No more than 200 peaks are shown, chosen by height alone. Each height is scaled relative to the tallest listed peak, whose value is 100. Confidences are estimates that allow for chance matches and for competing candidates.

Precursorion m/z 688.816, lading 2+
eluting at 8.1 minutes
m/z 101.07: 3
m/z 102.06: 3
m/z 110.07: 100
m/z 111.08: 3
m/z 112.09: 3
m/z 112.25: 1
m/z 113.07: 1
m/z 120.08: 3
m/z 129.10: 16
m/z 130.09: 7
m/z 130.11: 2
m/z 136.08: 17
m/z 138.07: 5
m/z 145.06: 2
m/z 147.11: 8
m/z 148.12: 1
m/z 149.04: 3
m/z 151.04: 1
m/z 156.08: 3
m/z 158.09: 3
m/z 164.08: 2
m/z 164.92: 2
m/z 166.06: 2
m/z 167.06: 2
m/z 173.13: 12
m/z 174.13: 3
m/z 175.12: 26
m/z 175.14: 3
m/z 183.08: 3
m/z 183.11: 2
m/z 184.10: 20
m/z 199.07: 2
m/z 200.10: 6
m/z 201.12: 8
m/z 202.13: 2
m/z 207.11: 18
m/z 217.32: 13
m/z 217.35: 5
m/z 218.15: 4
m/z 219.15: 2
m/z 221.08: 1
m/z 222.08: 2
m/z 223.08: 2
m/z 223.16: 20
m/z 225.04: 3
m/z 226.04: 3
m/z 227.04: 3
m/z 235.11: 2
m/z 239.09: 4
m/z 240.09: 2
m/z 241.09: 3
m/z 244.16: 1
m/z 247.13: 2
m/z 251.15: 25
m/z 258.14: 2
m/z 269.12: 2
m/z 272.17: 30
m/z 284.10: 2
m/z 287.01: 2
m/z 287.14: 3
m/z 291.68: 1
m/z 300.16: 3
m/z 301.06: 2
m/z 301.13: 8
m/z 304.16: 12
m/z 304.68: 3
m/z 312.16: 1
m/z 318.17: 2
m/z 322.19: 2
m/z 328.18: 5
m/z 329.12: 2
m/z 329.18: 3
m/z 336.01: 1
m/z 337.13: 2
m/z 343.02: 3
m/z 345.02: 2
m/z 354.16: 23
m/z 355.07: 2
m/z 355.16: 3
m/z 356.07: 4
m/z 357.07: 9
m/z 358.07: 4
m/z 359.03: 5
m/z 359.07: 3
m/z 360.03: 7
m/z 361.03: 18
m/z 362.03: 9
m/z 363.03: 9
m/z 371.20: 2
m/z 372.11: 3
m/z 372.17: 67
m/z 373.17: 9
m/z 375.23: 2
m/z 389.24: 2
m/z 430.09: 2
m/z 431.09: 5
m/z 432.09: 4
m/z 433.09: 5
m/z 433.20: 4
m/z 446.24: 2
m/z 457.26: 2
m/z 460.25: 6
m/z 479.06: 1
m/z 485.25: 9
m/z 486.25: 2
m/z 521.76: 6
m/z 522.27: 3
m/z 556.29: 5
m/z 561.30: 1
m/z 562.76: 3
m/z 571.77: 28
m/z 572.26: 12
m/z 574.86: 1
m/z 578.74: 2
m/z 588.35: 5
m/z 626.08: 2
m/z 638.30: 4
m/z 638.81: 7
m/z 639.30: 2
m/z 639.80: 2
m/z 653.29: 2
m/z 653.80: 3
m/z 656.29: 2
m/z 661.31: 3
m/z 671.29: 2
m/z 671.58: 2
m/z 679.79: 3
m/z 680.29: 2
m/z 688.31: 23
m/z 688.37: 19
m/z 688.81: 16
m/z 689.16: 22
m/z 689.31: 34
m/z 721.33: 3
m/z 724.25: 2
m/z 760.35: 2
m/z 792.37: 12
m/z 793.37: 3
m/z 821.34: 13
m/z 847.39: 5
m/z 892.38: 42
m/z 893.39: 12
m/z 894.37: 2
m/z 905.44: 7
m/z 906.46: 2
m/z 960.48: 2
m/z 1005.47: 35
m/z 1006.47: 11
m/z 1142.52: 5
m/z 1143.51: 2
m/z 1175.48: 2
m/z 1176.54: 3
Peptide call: AYHLAC[+57.0215]K[+100.0160]EER
Confidence: 99%
Molecular formula: C58H89N17O20S | Calculated mass: 1375.6190 Da | Bond coverage: 9 of 9 | Organism: Mus musculus | Neutral mass: 1375.617 Da
Peak labels: 175.12 -> y1, 304.16 -> y2, 433.20 -> y3, 661.31 -> y4, 821.34 -> y5, 892.38 -> y6, 1005.47 -> y7, 1142.52 -> y8, 571.77 -> y8^2, 653.29 -> y9^2, 235.11 -> b2, 372.17 -> b3, 485.25 -> b4, 556.29 -> b5, 158.09 -> y1-17, 287.14 -> y2-17, 562.76 -> y8-18^2, 354.16 -> b3-18, 207.11 -> a2, 457.26 -> a4, 688.81 -> precursor^2, 223.16 -> int HL-28, 251.15 -> int HL, 301.13 -> int YH, 322.19 -> int HLA, 102.06 -> immonium E, 110.07 -> immonium H, 112.09 -> immonium R-17, 136.08 -> immonium Y, 111.08 -> immonium H 13C, 355.16 -> b3-18 13C, 373.17 -> b3 13C, 486.25 -> b4 13C, 572.26 -> y8^2 13C, 893.39 -> y6 13C, 1006.47 -> y7 13C, 1143.51 -> y8 13C

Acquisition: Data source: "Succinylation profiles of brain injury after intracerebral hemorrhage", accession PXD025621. Taxonomy: Mus musculus. The sample: strain: C57BL/6; material: brain tissue; treatment: sham (saline injection); time: 3 days after surgery; extract: succinyllysine-enriched peptides. Protein digestion was performed with trypsin. The fragmentation method was HCD, and the measurements were made on Q Exactive HF.